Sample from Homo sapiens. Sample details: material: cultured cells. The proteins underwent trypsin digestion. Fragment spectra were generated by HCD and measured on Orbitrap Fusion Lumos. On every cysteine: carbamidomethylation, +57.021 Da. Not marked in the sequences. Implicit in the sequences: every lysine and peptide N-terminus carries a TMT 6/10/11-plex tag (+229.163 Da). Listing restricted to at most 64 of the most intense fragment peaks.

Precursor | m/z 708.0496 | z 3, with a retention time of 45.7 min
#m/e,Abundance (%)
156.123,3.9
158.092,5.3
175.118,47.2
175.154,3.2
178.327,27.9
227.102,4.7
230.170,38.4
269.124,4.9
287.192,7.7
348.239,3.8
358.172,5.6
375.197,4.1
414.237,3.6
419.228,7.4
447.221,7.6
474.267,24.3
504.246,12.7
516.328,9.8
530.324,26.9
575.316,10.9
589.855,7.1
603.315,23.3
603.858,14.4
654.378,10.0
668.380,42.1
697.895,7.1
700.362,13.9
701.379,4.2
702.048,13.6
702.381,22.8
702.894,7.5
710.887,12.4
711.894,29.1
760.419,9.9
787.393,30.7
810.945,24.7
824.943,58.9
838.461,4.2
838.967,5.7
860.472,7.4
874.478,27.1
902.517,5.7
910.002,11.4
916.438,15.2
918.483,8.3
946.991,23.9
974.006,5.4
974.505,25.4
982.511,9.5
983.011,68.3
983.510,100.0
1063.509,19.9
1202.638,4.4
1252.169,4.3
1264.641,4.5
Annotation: y1 +R 175.118 | y3 +AE 375.197 | y4 +V 474.267 | y6 +PE 700.362 | y7 +S 787.393 | y8 +E 916.438 | y9 +F 1063.509 | y10^2 +K 710.887 | y13^2 +GVV 838.461 | y14^2 +C 918.483 | b1 +G 287.192 | b2 +C 447.221 | b3 +G 504.246 | b4 +V 603.315 | b5 +V 702.381 | b6^2 +K 530.324 | b7^2 +F 603.858 | b8^2 +E 668.380 | b9^2 +S 711.894 | b10^2 +P 760.419 | b11^2 +E 824.943 | b12^2 +V 874.478 | b13^2 +A 910.002 | b14^2 +E 974.505 | y1-NH3 158.092 | y3-NH3 358.172 | b9-H2O^2 702.894 | a2 419.228 | a4 575.316 | p-H2O^3 702.048 | int PE 227.102 | intact tag 230.170 | y13^2 13C 838.967
Rank 1: GCGVVKFESPEVAER (almost certain)
Calculated monoisotopic mass: 2121.1294 Da | Matched intensity: 64% | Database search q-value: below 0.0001 | Species: Homo sapiens | Precursor neutral mass: 2121.127 Da